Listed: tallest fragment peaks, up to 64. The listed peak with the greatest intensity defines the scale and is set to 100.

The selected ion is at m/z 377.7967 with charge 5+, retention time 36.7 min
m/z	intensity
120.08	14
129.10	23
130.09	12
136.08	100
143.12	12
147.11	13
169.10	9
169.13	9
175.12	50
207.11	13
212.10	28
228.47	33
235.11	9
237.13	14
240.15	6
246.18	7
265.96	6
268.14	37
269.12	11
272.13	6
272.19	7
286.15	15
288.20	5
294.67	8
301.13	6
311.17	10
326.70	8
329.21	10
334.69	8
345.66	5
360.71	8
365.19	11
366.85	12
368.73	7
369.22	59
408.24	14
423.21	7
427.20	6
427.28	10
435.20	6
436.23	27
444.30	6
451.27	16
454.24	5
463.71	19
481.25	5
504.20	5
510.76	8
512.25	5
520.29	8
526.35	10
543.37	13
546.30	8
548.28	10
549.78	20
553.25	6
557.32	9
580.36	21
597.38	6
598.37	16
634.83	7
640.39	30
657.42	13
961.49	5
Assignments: 147.11: y1 +K | 246.18: y2 +V | 546.30: y4 +HY | 961.49: y8 | 481.25: y8^2 | 549.78: y9^2 +H | 366.85: y9^3 | 634.83: y11^2 +AV | 286.15: b2 +ER | 454.24: b4 +PA | 129.10: y1-H2O | 130.09: y1-NH3 | 268.14: b2-H2O | 269.12: b2-NH3 | 365.19: b3-H2O | 436.23: b4-H2O | 136.08: immonium Y
Top hit: ERPAYAVHGNMLHYVK
Est. probability: 0.99
Also possible: n/a
PTMs: none; Chemical formula: C85H129N25O22S; Calculated monoisotopic mass: 1883.9465 Da; Precursor error: +0.3 ppm; Explained intensity: 35%; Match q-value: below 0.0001; Protein match: Coatomer subunit alpha (COPA, P53621); Residues: 322-337; Species: Homo sapiens; Residues the ladder does not order: E1-R2, P3-A4, A6-V7, G9-L12, H13-Y14

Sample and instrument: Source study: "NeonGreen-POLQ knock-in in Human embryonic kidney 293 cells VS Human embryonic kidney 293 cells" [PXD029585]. The sample was prepared from Homo sapiens. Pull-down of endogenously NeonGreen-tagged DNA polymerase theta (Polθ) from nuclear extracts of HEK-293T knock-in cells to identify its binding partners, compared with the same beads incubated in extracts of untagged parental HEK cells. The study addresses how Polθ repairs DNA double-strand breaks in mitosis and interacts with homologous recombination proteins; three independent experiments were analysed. Recorded for this sample: strain: HEK-293T; material: nuclear extract; extract: mNeonGreen-Trap immunoprecipitation. Proteins were digested with trypsin. Run on Orbitrap Exploris 480, fragmented with HCD.